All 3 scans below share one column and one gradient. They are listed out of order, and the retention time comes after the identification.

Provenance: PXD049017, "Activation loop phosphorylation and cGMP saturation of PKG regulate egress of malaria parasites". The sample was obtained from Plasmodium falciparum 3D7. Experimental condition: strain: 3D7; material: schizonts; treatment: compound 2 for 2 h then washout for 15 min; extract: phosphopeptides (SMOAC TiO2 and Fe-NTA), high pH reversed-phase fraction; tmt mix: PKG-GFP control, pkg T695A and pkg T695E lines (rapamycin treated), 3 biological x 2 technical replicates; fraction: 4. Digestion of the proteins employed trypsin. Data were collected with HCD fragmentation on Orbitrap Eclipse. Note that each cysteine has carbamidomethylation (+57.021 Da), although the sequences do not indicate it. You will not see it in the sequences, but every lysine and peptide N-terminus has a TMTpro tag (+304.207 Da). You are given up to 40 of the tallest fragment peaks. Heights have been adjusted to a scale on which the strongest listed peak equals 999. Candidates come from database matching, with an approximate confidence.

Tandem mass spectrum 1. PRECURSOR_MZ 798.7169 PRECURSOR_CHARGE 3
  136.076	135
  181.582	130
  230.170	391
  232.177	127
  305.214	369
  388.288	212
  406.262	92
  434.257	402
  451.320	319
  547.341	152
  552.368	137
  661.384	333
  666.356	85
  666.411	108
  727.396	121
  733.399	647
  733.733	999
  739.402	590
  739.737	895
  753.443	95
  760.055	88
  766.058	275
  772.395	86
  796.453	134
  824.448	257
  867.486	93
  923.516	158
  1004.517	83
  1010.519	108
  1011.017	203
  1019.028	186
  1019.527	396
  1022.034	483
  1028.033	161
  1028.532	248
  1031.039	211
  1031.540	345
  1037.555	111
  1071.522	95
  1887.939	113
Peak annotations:
  136.08 immonium Y
  305.21 intact tag
  406.26 a1
  434.26 b1
  451.32 y1
  547.34 b2
  552.37 y2
  661.38 b3
  666.41 y3
  753.44 y4
  766.06 prec-H3PO4+++
  796.45 a4
  824.45 b4
  867.49 y5
  923.52 b5
  1037.56 b6
Peptide call: ELNYVNS[Phospho]RS[Phospho]NSNTK [98%]
Retention time: 59.9 min

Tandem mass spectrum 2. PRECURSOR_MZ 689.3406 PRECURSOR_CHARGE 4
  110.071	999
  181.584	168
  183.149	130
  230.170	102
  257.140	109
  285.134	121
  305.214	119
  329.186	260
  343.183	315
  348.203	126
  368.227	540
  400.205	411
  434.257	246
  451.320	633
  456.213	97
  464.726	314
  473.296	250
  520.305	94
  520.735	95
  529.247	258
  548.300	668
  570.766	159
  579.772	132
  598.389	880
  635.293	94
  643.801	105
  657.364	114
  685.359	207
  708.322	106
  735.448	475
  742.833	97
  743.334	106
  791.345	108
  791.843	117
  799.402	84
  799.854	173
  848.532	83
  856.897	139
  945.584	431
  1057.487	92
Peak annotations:
  110.07 immonium H
  257.14 internal HF-CO
  285.13 internal HF
  305.21 intact tag
  343.18 b3++
  348.20 internal PIH
  368.23 y3++
  400.21 b4++
  434.26 b1
  451.32 y1
  456.21 b5-NH3++
  464.73 b5++
  473.30 y5++
  520.31 a2
  520.74 b6-NH3++
  529.25 b6++
  548.30 b2
  570.77 b7-H2O++
  579.77 b7++
  598.39 y2
  635.29 b8-NH3++
  643.80 b8++
  657.36 a3
  685.36 b3
  708.32 b9++
  735.45 y3
  742.83 b10-H3PO4++
  743.33 b10-H3PO4++ M+1
  799.40 b4
  799.85 b11-H3PO4++
  848.53 y4
  945.58 y5
  1057.49 b6
Peptide call: ENHNEETQES[Phospho]NIPIHFK [98%]
Retention time: 70.0 min

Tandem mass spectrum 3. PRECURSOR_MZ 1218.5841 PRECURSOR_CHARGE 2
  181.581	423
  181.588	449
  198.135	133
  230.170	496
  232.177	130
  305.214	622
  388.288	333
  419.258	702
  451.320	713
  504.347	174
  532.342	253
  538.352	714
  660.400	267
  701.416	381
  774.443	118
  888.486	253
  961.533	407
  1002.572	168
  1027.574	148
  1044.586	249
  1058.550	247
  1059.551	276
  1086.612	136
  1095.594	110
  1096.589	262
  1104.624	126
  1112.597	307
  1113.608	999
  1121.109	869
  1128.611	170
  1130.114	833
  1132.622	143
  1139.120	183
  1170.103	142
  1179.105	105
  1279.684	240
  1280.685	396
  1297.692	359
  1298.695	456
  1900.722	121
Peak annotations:
  305.21 intact tag
  419.26 b1
  451.32 y1
  504.35 a2
  532.34 b2
  538.35 y2
  660.40 b3
  701.42 y3
  774.44 b4
  888.49 b5
  961.53 y5
  1044.59 b6
  1113.61 b7-H3PO4
Peptide call: NIQNNRS[Phospho]PS[Phospho]PYYSK [99%]
Retention time: 58.4 min